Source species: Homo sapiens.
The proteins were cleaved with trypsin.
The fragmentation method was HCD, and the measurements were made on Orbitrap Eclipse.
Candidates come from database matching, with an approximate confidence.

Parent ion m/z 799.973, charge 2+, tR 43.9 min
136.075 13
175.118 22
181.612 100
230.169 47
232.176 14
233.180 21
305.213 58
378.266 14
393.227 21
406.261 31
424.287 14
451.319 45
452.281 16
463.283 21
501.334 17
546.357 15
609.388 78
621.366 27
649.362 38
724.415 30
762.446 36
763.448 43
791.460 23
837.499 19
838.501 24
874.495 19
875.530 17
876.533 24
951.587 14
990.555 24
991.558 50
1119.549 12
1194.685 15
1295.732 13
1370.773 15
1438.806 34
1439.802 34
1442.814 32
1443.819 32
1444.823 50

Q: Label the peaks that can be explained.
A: cleaved tag (305.213); a1 (378.266); b1 (406.261); y1 (451.319); b2 (463.283); y3 (609.388); a3 (621.366); b3 (649.362); y4 (724.415); b4 (762.446); precursor-NH3²⁺ (791.460); y5 (837.499); b5 (875.530); b6 (990.555)

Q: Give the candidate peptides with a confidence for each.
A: (tmtpro)-TGWLLDGTK(tmtpro) - confident